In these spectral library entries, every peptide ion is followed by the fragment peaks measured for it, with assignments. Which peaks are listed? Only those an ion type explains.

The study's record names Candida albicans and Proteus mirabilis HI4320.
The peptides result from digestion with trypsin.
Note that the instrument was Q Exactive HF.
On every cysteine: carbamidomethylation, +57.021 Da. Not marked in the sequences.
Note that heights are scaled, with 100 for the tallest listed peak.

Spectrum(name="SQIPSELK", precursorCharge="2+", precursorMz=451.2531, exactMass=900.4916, mzs=[129.102,130.086,147.113,157.098,167.082,183.150,185.092,188.104,198.087,199.072,211.145,216.098,242.186,260.197,296.124,314.134,329.184,330.166,371.231,389.243,399.225,409.208,427.218,476.269,555.311,573.324,686.406], intensities=[21.88,14.94,22.24,7.14,13.26,4.49,12.45,5.14,4.49,18.03,3.79,100.00,4.53,23.62,25.66,42.38,3.54,4.80,7.79,5.15,12.30,7.08,21.14,14.93,4.30,63.82,12.10], ann=["y1-H2O","y1-NH3","y1","internal-PS-CO","internal-PS-H2O","internal-IP-CO","internal-PS","a2","b2-H2O","b2-NH3","internal-IP","b2","y2-H2O","y2","internal-PSE-H2O","internal-PSE","b3","internal-SEL","y3-H2O","y3","y7-NH3 2+","b4-NH3","internal-IPSE","y4","y5-H2O","y5","y6"])
ID confidence: secure, 99%

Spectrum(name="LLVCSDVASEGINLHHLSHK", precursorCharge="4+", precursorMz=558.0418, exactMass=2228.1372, mzs=[129.103,130.087,133.043,147.113,199.181,227.176,284.172,326.246,371.201,484.286,621.349,688.334,758.405,985.530], intensities=[64.70,38.13,27.04,37.97,100.00,97.42,28.06,25.25,53.93,37.31,50.28,45.82,44.28,18.23], ann=["y1-H2O","y1-NH3","imm C(cam)","y1","a2","b2","y2","b3","y3","y4","y5","b6","y6","y8"])
ID confidence: secure, 99%

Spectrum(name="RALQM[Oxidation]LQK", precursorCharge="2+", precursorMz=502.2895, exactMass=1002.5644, mzs=[129.102,130.086,147.113,257.161,258.145,341.228,441.293,469.289,552.327,616.332,665.408,793.466,857.459], intensities=[100.00,54.34,56.42,25.98,42.92,19.51,14.99,63.39,43.84,35.31,30.55,17.89,8.97], ann=["y1-H2O","y1-NH3","y1","y2-H2O","y2-NH3","b3","a4","b4","b5-CH4SO","b5","b6-CH4SO","b7-CH4SO","b7"])
ID confidence: probable, 95%

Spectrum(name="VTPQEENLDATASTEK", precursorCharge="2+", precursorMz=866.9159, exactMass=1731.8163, mzs=[129.103,130.087,147.113,173.129,258.145,276.155,355.162,373.133,377.205,464.232,484.202,535.274,636.322,707.356,822.381,935.459,1049.494,1178.549,1179.552,1307.589], intensities=[56.73,26.07,55.84,29.04,39.54,35.40,96.25,17.97,49.67,100.00,43.50,43.30,63.89,70.68,83.13,20.46,29.54,28.35,31.53,65.61], ann=["y1-H2O","y1-NH3","y1","a2","y2-H2O","y2","internal-PQE","internal-EEN","y3","y4","internal-PQEE","y5","y6","y7","y8","y9","y10","y11","y11 isotope","y12"])
ID confidence: secure, 99%

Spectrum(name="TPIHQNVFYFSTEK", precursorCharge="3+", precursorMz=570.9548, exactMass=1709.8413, mzs=[120.081,129.103,130.086,136.076,147.113,171.113,199.108,243.109,251.151,258.145,266.124,276.156,283.144,311.139,348.205,377.202,380.166,421.257,449.252,464.237,479.235,577.310,590.305,611.304,673.344,674.332,691.352,774.371,790.420,921.436], intensities=[100.00,25.22,13.72,69.04,22.00,11.46,5.01,9.29,8.29,16.97,10.27,11.91,28.00,18.14,6.46,20.47,11.30,4.48,11.29,28.61,5.02,6.86,7.84,29.17,6.42,5.86,23.27,16.72,10.03,10.17], ann=["imm F","y1-H2O","y1-NH3","imm Y","y1","a2","b2","internal-QN","internal-IH","y2-H2O","internal-HQ","y2","internal-FY-CO","internal-FY","internal-PIH","y3","internal-HQN","a4","b4","y4","internal-HQNV","b5","internal-PIHQN","y5","b6-H2O","b6-NH3","b6","y6","b7","y7"])
ID confidence: secure, 99%